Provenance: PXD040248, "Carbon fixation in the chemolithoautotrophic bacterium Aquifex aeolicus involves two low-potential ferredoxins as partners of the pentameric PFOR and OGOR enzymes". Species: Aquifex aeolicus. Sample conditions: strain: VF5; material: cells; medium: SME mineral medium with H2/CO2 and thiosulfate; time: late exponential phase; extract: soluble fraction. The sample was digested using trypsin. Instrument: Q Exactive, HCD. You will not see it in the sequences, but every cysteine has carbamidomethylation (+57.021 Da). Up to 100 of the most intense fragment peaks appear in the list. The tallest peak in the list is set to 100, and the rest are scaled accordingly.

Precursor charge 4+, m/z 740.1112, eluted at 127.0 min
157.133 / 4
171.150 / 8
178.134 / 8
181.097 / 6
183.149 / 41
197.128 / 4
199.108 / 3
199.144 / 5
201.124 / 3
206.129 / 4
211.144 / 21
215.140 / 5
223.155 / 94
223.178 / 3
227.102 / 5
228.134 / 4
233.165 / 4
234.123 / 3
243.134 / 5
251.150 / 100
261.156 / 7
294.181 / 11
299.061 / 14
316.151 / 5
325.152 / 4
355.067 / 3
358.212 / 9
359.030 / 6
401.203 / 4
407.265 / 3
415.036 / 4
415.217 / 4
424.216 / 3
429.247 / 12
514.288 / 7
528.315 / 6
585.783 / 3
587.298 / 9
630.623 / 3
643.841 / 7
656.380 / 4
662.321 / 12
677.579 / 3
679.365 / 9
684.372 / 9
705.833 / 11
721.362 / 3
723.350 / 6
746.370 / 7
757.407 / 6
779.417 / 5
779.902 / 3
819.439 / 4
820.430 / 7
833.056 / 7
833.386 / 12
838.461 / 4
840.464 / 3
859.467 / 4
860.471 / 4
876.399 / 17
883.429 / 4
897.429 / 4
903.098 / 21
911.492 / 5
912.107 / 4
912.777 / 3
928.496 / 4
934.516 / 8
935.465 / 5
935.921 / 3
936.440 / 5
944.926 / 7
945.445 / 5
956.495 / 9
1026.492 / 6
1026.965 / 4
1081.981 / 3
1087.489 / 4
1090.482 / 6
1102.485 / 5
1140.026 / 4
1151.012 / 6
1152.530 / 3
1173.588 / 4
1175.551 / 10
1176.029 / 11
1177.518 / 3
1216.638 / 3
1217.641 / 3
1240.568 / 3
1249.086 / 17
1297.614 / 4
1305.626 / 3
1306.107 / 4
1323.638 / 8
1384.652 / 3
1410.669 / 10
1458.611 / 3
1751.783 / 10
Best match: HLPIFAVQYHPEN(+0.98)SPGPHDSYYLFK
Probability: 95%
Modifications: deamidation on N13 | Chemical formula: C141H193N33O38 | Precursor error: -0.9 ppm | Matched intensity: 61% | Cleavages seen: 14 of 24 | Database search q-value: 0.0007 | Organism: Aquifex aeolicus | Precursor neutral mass: 2956.416 Da | Order not shown by the fragments: H1-L2, Q8-Y9, P11-N13, P15-H18, S20-Y22, F24-K25
Labelled peaks: b2 (251.150), a2 (223.155), internal LP-CO (183.149), internal LP (211.144), y23+++ (903.098), y21++ (1249.086), y15++ (876.399), internal PIFA (429.247), y21+++ isotope (833.386), y11++ (662.321), y2 (294.181), y12++ (705.833), y15 (1751.783), y20++ (1175.551), y12 (1410.669), internal PIF (358.212), y11 (1323.638), y6 (820.430), y16++ (944.926), b11-NH3++ (643.841), y21+++ (833.056), internal PIFAV (528.315), y18++ (1090.482), internal PE (227.102), y7 (935.465), internal PIFAVQ (656.380), internal VQ (228.134), y19++ (1140.026), y21-NH3++ (1240.568), y22++ (1305.626), y18-NH3++ (1081.981), internal PE-CO (199.108), y16-H2O++ (935.921), y23++++ (677.579), y9-NH3 (1152.530), y3 (407.265)